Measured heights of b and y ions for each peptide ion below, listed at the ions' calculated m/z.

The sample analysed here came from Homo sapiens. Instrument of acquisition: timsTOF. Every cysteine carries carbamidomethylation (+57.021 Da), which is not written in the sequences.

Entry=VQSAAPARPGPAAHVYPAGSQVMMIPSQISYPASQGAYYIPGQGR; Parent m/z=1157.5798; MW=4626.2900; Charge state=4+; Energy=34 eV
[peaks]
314.182[8] y6²⁺,
360.199[8] y3,
417.220[7] y4,
514.273[100] y5,
605.304[11] y11²⁺,
627.357[13] y6,
732.865[12] y14²⁺,
790.421[11] y7,
814.397[11] y15²⁺,
857.913[6] y16²⁺,
871.460[9] b18²⁺,
953.484[8] y8,
978.484[9] y18²⁺,
1057.051[9] b22²⁺,
1070.526[17] y20²⁺,
1081.542[6] y10,
1122.571[6] b23²⁺,
1127.069[6] y21²⁺,
1188.091[7] b24²⁺,
1244.633[3] b25²⁺,
1296.633[5] y12,
1336.675[8] b27²⁺,
1400.705[7] b28²⁺,
1457.247[9] b29²⁺,
1464.723[4] y14,
1582.294[9] b31²⁺,
1666.339[7] b33²⁺
END

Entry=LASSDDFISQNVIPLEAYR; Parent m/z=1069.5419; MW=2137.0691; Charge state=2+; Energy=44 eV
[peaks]
409.219[45] y3,
474.219[19] b5,
538.262[48] y4,
651.346[34] y5,
736.315[72] b7,
748.399[100] y6,
849.399[55] b8,
861.483[37] y7,
936.431[22] b9,
960.551[48] y8,
1064.490[17] b10,
1074.594[28] y9,
1178.532[43] b11,
1202.653[27] y10,
1277.601[14] b12,
1289.685[35] y11,
1390.685[14] b13,
1402.769[42] y12,
1549.837[11] y13
END

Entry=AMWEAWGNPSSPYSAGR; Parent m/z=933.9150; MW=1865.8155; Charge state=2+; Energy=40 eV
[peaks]
232.140[38] y2,
303.178[28] y3,
389.164[32] b3,
390.210[34] y4,
518.207[25] b4,
553.273[42] y5,
589.244[31] b5,
650.326[54] y6,
737.358[25] y7,
775.323[33] b6,
824.390[27] y8,
832.345[13] b7,
921.442[100] y9,
946.388[26] b8,
1035.485[35] y10,
1043.440[27] b9,
1092.507[39] y11,
1130.472[12] b10,
1217.504[8] b11,
1278.586[19] y12,
1349.623[26] y13,
1478.666[15] y14
END

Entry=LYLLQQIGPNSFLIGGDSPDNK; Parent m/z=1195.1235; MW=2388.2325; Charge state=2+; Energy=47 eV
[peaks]
277.155[100] b2,
390.239[35] b3,
473.235[31] y4,
503.323[38] b4,
560.267[51] y5,
631.381[43] b5,
675.294[32] y6,
732.316[38] y7,
759.440[53] b6,
789.337[60] y8,
872.524[54] b7,
902.421[20] y9,
929.545[34] b8,
1015.505[50] y10,
1460.702[29] y14,
1517.723[22] y15,
1600.910[26] b14,
1630.807[34] y16
END

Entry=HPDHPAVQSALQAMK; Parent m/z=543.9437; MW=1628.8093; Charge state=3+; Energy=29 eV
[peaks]
235.119[50] b2,
328.151[34] b6²⁺,
349.190[24] y3,
350.146[41] b3,
377.685[24] b7²⁺,
441.714[50] b8²⁺,
477.249[14] y4,
485.230[58] b9²⁺,
487.205[20] b4,
572.313[41] y11²⁺,
577.291[100] b11²⁺,
584.258[30] b5,
590.333[34] y5,
641.320[63] b12²⁺,
655.295[26] b6,
698.356[49] y13²⁺,
746.882[43] y14²⁺,
748.402[17] y7,
754.363[39] b7,
876.461[35] y8,
969.454[17] b9,
975.529[28] y9
END

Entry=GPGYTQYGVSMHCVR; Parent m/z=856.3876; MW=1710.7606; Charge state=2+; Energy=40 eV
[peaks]
212.103[40] b3,
434.218[100] y3,
476.214[79] b5,
571.277[72] y4,
604.273[94] b6,
702.317[98] y5,
767.336[68] b7,
789.349[36] y6,
888.418[48] y7,
923.426[33] b9,
945.439[67] y8,
1108.503[24] y9,
1337.609[39] y11
END

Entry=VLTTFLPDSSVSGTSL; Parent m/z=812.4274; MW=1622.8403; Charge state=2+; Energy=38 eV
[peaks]
219.134[18] y2,
314.207[53] b3,
320.182[21] y3,
377.203[20] y4,
415.255[28] b4,
464.235[58] y5,
562.324[73] b5,
563.304[50] y6,
650.336[39] y7,
675.408[100] b6,
737.368[22] y8,
772.460[40] b7,
852.395[43] y9,
887.487[14] b8,
949.447[84] y10,
974.519[24] b9,
1061.551[15] b10,
1062.531[62] y11,
1160.620[30] b11,
1209.600[12] y12,
1247.652[17] b12,
1304.673[19] b13,
1310.647[21] y13,
1405.721[22] b14,
1411.695[23] y14
END

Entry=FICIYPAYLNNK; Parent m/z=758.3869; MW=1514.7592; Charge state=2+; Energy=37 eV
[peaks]
261.156[14] y2,
261.160[15] b2,
375.199[12] y3,
421.190[91] b3,
488.283[14] y4,
534.274[37] b4,
651.346[32] y5,
697.338[26] b5,
722.383[22] y6,
819.436[100] y7,
982.499[54] y8,
1095.583[22] y9,
1141.575[17] b9,
1255.614[48] y10,
1255.618[37] b10
END

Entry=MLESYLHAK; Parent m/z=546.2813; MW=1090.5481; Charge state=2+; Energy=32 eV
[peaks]
218.150[29] y2,
245.132[18] b2,
355.209[35] y3,
374.174[17] b3,
461.206[18] b4,
468.293[31] y4,
624.270[8] b5,
631.356[17] y5,
718.388[100] y6,
847.431[81] y7,
874.413[12] b7,
945.450[10] b8,
960.515[30] y8
END

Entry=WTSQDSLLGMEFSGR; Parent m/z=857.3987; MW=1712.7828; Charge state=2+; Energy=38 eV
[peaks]
232.140[14] y2,
288.134[17] b2,
319.172[35] y3,
375.166[6] b3,
466.241[58] y4,
503.225[10] b4,
595.283[38] y5,
618.252[29] b5,
705.284[7] b6,
726.324[20] y6,
783.345[100] y7,
818.368[19] b7,
896.429[47] y8,
931.452[17] b8,
988.473[11] b9,
1009.514[12] y9,
1096.546[26] y10,
1119.514[5] b10,
1211.573[14] y11,
1248.557[9] b11,
1339.631[3] y12,
1395.625[13] b12,
1426.663[10] y13,
1482.657[7] b13,
1527.711[7] y14,
1539.678[14] b14
END

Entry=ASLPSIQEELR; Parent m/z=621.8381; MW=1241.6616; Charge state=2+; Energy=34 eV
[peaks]
417.246[76] y3,
546.288[31] y4,
674.347[50] y5,
787.431[48] y6,
874.463[100] y7,
971.516[95] y8,
1171.632[67] y10
END

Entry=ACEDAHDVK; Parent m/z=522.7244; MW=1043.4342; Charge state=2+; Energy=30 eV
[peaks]
361.208[13] y3,
547.182[10] b5,
569.304[18] y5,
684.241[100] b6,
684.331[5] y6,
813.374[14] y7
END

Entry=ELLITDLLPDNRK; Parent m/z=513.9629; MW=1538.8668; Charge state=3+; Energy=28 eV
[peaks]
417.257[65] y3,
532.284[100] y4,
536.293[75] y9²⁺,
592.835[64] y10²⁺,
629.337[99] y5,
649.377[88] y11²⁺,
685.377[58] b6,
742.421[49] y6,
855.505[37] y7,
970.532[47] y8,
1071.579[80] y9,
1237.667[14] b11
END